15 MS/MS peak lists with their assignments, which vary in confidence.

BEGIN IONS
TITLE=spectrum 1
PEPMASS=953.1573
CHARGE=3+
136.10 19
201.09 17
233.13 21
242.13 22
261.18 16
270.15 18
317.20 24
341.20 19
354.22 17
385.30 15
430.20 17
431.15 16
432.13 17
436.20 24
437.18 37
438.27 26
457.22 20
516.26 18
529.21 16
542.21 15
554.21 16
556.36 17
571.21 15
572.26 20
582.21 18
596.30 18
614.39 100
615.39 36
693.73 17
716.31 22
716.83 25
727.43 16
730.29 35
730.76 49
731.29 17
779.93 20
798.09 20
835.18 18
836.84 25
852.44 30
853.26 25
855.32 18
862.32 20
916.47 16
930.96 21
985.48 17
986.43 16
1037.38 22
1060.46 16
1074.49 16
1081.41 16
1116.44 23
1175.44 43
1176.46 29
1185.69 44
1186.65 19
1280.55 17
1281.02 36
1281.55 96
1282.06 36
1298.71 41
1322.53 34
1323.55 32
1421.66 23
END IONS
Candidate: LQYHGFDNAEFHVLSIEELPSLGLK isolated at M+1 0.98
Fragment ions:
317.20 y3
430.20 y4
614.39 y6
727.43 y7
985.48 y9
1185.69 y11
1298.71 y12
242.13 b2
542.21 b4
1175.44 b10
1322.53 b11
730.76 b12 2+
779.93 b13 2+
836.84 b14 2+
596.30 y6-H2O
582.21 b5-NH3
136.10 imm Y
615.39 y6 isotope
1176.46 b10 isotope
1186.65 y11 isotope
1323.55 b11 isotope

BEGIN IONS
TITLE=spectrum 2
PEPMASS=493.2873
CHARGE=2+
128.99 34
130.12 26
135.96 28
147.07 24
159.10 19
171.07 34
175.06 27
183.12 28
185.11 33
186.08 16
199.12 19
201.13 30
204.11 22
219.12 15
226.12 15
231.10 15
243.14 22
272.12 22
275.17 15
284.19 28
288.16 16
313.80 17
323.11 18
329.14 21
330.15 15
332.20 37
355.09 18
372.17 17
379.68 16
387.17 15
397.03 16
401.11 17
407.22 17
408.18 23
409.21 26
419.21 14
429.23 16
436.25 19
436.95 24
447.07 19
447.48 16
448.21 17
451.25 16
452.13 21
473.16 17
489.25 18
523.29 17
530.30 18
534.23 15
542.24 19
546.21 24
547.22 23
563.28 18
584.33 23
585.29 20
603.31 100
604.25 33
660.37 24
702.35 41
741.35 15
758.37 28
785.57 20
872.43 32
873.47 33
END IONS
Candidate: IGLVGVN[+0.9840]GAGK 0.99
Fragment ions:
147.07 y1
204.11 y2
275.17 y3
332.20 y4
447.07 y5
546.21 y6
603.31 y7
702.35 y8
408.18 y9 2+
872.43 y10
436.95 y10 2+
171.07 b2
284.19 b3
128.99 y1-H2O
604.25 y7 isotope

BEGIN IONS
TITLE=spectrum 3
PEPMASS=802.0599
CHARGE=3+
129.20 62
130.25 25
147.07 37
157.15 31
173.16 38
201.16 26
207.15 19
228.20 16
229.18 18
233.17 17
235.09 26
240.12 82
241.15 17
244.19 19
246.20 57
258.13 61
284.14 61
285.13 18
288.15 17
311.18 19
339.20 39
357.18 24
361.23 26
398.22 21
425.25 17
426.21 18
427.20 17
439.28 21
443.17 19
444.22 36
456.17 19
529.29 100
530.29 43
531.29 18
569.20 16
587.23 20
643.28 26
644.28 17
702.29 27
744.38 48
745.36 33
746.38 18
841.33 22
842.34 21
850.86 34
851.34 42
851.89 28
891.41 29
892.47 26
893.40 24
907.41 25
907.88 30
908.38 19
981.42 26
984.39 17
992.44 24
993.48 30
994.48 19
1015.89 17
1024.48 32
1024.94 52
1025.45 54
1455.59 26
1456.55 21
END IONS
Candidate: GVTVSFLGGELDSQTFTNPADVK + a sodium ion in place of a proton (+21.982 Da) (site open) 0.90
Fragment ions:
147.07 y1
246.20 y2
361.23 y3
529.29 y5
643.28 y6
744.38 y7
891.41 y8
992.44 y9
851.34 y16 2+
907.88 y17 2+
981.42 y18 2+
1024.94 y19 2+
157.15 b2
258.13 b3
357.18 b4
444.22 b5
228.20 y2-H2O
229.18 y2-NH3
240.12 b3-H2O
339.20 b4-H2O
426.21 b5-H2O
129.20 a2 or y1-H2O
530.29 y5 isotope

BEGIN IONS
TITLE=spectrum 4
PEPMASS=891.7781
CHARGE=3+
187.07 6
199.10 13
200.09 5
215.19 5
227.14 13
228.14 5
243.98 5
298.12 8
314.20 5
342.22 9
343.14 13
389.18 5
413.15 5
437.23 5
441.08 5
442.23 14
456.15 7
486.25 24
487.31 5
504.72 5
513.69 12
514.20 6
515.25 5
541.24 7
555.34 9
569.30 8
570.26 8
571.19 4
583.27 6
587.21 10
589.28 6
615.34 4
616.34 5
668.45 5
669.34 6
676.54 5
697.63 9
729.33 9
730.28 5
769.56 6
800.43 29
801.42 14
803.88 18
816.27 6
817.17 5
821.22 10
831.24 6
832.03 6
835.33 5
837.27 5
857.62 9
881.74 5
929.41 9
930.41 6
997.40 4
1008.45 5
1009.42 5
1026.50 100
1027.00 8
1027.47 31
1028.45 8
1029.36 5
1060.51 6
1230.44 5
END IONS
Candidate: LIDVQVFVDQNGN[+0.9840]GFPEANEPITR 0.45; or LIDVQVFVDQN[+0.9840]GNGFPEANEPITR 0.45
The fragments leave the site open.
Fragment ions under the best match:
389.18 y3
486.25 y4
615.34 y5
729.33 y6
800.43 y7
929.41 y8
1026.50 y9
513.69 y9 2+
587.21 y10 2+
227.14 b2
342.22 b3
569.30 b5
668.45 b6
1008.45 y9-H2O
1009.42 y9-NH3
199.10 a2
314.20 a3
487.31 y4 isotope
730.28 y6 isotope
801.42 y7 isotope
930.41 y8 isotope

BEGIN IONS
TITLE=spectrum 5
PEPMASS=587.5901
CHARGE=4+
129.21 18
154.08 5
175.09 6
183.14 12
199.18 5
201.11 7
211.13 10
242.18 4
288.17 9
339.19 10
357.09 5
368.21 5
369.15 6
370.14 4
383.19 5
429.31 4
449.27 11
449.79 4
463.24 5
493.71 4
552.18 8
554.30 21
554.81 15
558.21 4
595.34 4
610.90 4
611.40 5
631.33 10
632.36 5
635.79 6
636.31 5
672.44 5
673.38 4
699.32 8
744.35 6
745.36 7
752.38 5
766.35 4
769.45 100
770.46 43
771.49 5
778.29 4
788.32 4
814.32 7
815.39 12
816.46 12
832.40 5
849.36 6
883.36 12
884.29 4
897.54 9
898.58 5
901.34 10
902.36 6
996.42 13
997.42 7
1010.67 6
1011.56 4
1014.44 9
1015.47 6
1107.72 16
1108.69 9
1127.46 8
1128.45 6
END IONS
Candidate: FADN[+0.9840]HIDSIILPLKPGTLLLR 0.85
Fragment ions:
175.09 y1
288.17 y2
672.44 y6
769.45 y7
897.54 y8
1010.67 y9
1107.72 y10
554.30 y10 2+
610.90 y11 2+
699.32 b6
814.32 b7
901.34 b8
1014.44 b9
1127.46 b10
883.36 b8-H2O
996.42 b9-H2O
558.21 a5
449.27 y8 2+ or b4
816.46 y15-NH3 2+ or y15-H2O 2+
770.46 y7 isotope
898.58 y8 isotope
902.36 b8 isotope
1011.56 y9 isotope
1015.47 b9 isotope
1108.69 y10 isotope
1128.45 b10 isotope

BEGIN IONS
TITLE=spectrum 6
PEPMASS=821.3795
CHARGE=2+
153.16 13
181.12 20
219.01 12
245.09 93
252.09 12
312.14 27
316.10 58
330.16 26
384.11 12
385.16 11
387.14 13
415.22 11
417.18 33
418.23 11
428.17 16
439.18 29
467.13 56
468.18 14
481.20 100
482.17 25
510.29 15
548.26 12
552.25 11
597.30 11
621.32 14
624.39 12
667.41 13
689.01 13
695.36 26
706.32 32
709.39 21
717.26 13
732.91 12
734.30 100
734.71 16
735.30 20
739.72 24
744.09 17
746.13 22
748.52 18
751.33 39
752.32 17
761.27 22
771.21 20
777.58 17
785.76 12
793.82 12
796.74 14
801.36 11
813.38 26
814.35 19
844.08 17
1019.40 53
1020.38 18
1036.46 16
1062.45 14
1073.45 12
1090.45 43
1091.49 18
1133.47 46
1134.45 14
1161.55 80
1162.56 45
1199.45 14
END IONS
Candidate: ANSGHPGLPMGAAPM[+15.9949]AF 0.99
Fragment ions:
384.11 y3
481.20 y4
552.25 y5
330.16 b4
467.13 b5
621.32 b7
734.30 b8
1019.40 b11
510.29 b11 2+
1090.45 b12
1161.55 b13
219.01 y2-H2O
312.14 b4-H2O
717.26 b8-NH3
813.38 b9-H2O
1073.45 b12-NH3
245.09 a3
439.18 a5
1062.45 a12
468.18 b5 isotope
482.17 y4 isotope
1020.38 b11 isotope
1091.49 b12 isotope
1162.56 b13 isotope

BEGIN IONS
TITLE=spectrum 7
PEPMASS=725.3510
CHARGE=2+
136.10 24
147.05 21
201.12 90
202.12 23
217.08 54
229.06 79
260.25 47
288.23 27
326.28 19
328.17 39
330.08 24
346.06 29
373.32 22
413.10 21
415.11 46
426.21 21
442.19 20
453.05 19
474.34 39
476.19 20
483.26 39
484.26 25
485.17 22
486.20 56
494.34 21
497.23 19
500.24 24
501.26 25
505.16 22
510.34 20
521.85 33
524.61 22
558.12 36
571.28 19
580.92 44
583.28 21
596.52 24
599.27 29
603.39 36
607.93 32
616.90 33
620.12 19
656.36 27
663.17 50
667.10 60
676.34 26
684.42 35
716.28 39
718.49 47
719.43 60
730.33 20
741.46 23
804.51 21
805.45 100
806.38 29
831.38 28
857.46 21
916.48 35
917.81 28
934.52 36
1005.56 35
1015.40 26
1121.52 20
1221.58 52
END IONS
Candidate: VETDAESN[+0.9840]ETIIK 0.99
Fragment ions:
147.05 y1
260.25 y2
373.32 y3
474.34 y4
603.39 y5
718.49 y6
805.45 y7
934.52 y8
1005.56 y9
1221.58 y11
229.06 b2
330.08 b3
201.12 a2
716.28 parent-H2O 2+
806.38 y7 isotope

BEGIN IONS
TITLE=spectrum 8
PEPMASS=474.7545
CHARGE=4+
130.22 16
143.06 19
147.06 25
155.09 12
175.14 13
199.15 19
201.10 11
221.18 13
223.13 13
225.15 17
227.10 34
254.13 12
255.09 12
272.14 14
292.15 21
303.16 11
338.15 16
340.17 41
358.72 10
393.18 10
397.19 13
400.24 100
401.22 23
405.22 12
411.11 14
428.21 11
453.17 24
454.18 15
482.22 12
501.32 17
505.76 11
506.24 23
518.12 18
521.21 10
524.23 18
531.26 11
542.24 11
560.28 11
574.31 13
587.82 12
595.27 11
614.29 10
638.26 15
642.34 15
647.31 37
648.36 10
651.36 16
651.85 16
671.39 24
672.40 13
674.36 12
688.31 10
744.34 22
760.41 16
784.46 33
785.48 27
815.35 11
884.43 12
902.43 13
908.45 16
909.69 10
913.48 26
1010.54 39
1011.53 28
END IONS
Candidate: AAN[+0.9840]SHLPGHPELGLTPGVK 0.95
Fragment ions:
147.06 y1
303.16 y3
400.24 y4
501.32 y5
614.29 y6
671.39 y7
784.46 y8
913.48 y9
1010.54 y10
506.24 y10 2+
574.31 y11 2+
651.36 y13 2+
143.06 b2
482.22 b5
595.27 b6
401.22 y4 isotope
672.40 y7 isotope
1011.53 y10 isotope

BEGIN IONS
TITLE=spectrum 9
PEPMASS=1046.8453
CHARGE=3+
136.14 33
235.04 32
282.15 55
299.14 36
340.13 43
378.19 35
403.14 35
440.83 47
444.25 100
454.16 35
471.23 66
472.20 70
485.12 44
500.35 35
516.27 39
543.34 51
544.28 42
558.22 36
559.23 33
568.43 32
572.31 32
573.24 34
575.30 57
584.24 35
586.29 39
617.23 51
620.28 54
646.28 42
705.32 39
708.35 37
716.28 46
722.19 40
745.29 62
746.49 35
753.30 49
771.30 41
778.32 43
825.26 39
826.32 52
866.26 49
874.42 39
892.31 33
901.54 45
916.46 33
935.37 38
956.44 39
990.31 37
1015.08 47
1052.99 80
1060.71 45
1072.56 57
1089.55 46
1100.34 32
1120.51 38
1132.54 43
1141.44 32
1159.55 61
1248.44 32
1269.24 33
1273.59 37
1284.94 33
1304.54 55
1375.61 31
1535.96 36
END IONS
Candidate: QDIMSM[+15.9949]VAPAGPMYQAGTLSGNPLAMTAGIK isolated at M+1 0.45; or QDIM[+15.9949]SMVAPAGPMYQAGTLSGNPLAMTAGIK isolated at M+1 0.40
The fragments leave the site open.
Fragment ions under the best match:
620.28 y6
901.54 y9
1072.56 y11
1159.55 y12
716.28 y15 2+
575.30 b5
722.19 b6
892.31 b8
990.31 b19 2+
1375.61 b27 2+
299.14 y3-H2O
136.14 imm Y

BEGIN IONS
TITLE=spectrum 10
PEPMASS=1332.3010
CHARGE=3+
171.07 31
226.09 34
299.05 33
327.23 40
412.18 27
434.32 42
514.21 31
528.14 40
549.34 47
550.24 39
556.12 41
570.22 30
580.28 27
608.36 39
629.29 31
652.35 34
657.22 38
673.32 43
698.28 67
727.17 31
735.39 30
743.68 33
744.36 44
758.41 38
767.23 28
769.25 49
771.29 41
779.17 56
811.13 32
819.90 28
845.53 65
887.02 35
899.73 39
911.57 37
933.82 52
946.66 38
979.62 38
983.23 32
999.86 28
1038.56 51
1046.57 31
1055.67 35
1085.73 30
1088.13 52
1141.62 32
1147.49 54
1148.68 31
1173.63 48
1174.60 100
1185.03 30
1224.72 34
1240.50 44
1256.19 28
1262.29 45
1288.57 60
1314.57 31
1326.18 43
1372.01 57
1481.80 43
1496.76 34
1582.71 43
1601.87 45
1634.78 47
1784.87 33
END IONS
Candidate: no peptide assigned

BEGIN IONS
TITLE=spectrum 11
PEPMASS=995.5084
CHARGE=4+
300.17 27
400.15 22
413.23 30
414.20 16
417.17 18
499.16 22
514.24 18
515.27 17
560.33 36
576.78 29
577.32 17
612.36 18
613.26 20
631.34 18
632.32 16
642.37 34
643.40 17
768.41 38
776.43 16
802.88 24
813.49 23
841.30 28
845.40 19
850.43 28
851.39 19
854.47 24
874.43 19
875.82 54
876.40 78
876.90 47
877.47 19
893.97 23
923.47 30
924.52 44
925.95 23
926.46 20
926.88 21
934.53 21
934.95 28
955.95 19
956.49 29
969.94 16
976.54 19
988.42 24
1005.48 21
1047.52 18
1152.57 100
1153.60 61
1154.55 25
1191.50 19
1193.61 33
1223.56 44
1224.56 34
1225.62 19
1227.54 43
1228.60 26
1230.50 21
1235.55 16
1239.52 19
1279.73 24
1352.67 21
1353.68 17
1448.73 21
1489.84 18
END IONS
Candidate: VAEIIIQRPGDSPIQQC[+57.0215]VSTSPSYQ[+0.9840]APVSTHAGINTR 0.50; or VAEIIIQRPGDSPIQQC[+57.0215]VSTSPSYQAPVSTHAGINTR isolated at M+1 0.30
The 1 Da shift has two readings: isotope or deamidation.
Fragment ions under the best match:
560.33 y5
631.34 y6
768.41 y7
956.49 y9
1152.57 y11
576.78 y11 2+
1223.56 y12
612.36 y12 2+
1352.67 y13
850.43 y16 2+
893.97 y17 2+
988.42 y19 2+
1227.54 y34 3+
300.17 b3
413.23 b4
923.47 b8
1279.73 b12
1489.84 b14
1235.55 b35 3+
1153.60 y11 isotope
1224.56 y12 isotope
1353.68 y13 isotope

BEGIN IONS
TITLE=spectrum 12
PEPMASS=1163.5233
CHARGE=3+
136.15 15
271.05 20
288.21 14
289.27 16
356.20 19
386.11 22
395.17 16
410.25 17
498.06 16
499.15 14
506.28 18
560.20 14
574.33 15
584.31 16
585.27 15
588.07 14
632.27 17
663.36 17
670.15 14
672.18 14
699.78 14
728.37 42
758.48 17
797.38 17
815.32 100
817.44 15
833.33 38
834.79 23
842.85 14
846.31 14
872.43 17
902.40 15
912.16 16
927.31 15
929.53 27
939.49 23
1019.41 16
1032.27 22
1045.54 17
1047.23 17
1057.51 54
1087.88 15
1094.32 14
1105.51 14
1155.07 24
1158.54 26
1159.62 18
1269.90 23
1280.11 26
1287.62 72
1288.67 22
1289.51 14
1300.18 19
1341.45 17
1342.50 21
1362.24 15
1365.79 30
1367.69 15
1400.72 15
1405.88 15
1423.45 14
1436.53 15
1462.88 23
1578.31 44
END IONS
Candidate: LSNSENKEENYGDN[+0.9840]NSEYLETELSPLDDLR 0.20; or LSNSENKEENYGDNNSEYLETELSPLDDLR isolated at M+1 0.15; or LSN[+0.9840]SENKEENYGDNNSEYLETELSPLDDLR 0.15; or LSNSENKEEN[+0.9840]YGDNNSEYLETELSPLDDLR 0.10
The 1 Da shift has two readings: isotope or deamidation.
Fragment ions under the best match:
288.21 y2
728.37 y6
815.32 y7
1057.51 y9
1158.54 y10
1287.62 y11
1400.72 y12
902.40 b8
797.38 y7-H2O
846.31 b15-H2O 2+
136.15 imm Y
1159.62 y10 isotope
1288.67 y11 isotope

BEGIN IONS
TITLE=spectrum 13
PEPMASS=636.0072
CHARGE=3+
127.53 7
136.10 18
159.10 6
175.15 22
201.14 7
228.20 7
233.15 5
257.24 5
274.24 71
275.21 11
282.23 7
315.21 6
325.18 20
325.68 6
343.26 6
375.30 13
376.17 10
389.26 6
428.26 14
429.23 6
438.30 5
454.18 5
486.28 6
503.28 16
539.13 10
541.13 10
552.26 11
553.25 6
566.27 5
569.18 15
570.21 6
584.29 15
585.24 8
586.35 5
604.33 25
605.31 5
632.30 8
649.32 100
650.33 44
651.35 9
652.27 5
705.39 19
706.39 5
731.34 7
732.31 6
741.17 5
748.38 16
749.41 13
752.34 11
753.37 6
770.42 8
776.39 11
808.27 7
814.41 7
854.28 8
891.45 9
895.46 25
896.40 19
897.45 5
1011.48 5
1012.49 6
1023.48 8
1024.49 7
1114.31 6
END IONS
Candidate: ISVQPSASLQFVPYDVR 0.99
Fragment ions:
175.15 y1
274.24 y2
389.26 y3
552.26 y4
649.32 y5
325.18 y5 2+
748.38 y6
895.46 y7
1023.48 y8
569.18 y9 2+
201.14 b2
428.26 b4
770.42 b8
1011.48 b10
257.24 y2-NH3
632.30 y5-NH3
503.28 y8-H2O 2+
282.23 b3-H2O
752.34 b8-H2O
584.29 a6
136.10 imm Y
650.33 y5 isotope
1024.49 y8 isotope

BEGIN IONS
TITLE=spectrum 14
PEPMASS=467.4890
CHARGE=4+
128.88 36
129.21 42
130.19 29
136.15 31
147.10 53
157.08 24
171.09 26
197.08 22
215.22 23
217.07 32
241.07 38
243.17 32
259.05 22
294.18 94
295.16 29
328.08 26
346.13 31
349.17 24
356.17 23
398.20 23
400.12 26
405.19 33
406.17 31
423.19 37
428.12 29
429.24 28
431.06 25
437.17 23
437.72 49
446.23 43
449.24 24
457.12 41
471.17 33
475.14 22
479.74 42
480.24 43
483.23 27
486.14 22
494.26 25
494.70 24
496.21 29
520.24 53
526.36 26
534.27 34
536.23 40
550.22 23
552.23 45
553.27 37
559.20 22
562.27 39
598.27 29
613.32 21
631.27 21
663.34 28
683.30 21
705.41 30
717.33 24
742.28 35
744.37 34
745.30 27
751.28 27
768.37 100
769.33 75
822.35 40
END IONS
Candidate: KSDN[+0.9840]GKLELLSEEEFK 0.85
Fragment ions:
147.10 y1
294.18 y2
423.19 y3
552.23 y4
768.37 y6
562.27 y9 2+
446.23 b4
631.27 b6
744.37 b7
437.17 b8 2+
494.26 b9 2+
550.22 b10 2+
751.28 y6-NH3
486.14 b5-NH3
613.32 b6-H2O
428.12 b4-H2O or b8-H2O 2+

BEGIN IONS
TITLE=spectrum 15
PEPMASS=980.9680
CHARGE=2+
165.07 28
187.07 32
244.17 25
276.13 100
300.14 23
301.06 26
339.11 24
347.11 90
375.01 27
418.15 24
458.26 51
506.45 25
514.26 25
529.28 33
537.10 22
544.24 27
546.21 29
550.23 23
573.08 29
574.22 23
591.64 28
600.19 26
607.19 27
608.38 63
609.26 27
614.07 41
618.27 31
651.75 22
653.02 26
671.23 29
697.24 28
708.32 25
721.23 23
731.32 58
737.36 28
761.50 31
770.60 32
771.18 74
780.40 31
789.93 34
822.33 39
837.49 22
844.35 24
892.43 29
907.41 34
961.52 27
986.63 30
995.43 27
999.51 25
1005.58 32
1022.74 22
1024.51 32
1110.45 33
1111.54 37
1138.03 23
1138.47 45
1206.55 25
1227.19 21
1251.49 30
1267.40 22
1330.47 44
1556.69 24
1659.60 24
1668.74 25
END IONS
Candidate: FQAVGEGYN[+0.9840]SGLESFVQK 0.25
Fragment ions:
608.38 y5
737.36 y6
907.41 y8
276.13 b2
347.11 b3
1111.54 b11
671.23 b7-H2O
1206.55 b12-H2O
418.15 a4
1668.74 b16-H2O or y16-NH3
609.26 y5 isotope

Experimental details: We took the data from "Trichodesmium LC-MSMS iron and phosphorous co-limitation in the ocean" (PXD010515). The origin of the sample is Trichodesmium erythraeum IMS101. Conditions of this sample: strain: IMS101. Proteolytic enzyme: trypsin. The peptides were measured on Orbitrap Fusion. Fragment masses are of low resolution, good to about 0.5 m/z.